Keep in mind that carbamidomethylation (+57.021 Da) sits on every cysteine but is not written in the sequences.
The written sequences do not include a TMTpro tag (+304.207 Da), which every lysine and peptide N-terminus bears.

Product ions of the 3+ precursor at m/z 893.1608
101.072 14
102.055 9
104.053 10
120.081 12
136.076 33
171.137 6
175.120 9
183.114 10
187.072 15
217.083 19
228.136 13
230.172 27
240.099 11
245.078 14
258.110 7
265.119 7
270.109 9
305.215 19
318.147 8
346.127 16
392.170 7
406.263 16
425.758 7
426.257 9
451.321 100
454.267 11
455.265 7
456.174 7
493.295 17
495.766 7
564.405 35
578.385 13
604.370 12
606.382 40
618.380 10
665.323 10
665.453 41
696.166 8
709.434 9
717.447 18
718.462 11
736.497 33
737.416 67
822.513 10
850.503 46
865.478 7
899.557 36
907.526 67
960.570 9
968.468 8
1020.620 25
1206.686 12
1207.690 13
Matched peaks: 451.321 [y1], 564.405 [y2], 665.453 [y3], 736.497 [y4], 899.557 [y5], 406.263 [b1], 493.295 [b2], 606.382 [b3], 737.416 [b4], 850.503 [b5], 907.526 [b6], 1020.620 [b7], 1206.686 [b9], 578.385 [a3], 822.513 [a5], 187.072 [int. GE], 217.083 [int. TD], 228.136 [int. QV], 240.099 [int. EQ-H2O], 245.078 [int. DE], 258.110 [int. EQ], 346.127 [int. ETD], 101.072 [imm(Q)], 102.055 [imm(E)], 104.053 [imm(M)], 136.076 [imm(Y)], 305.215 [whole tag], 1207.690 [b9 isotope]
Possible sequences: {"TSIMLGLGETDEQVYATLK": 0.99}
Modifications: only the fixed ones
Elemental formula: C106[13C]14H199N23[15N]4O38S
Monoisotopic mass: 2676.4541 Da
Bond coverage: 13 of 18
Protein match: Lipoyl synthase, mitochondrial (Lias, Q99M04)
Residues: 275-293
Observed mass: 2676.461 Da
Order not fixed by the main ion series: G8-E9, T10-V14

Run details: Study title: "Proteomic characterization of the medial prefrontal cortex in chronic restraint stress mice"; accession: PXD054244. Origin (species): Mus musculus. Enzyme used for proteolysis: trypsin. Acquired on Orbitrap Fusion Lumos.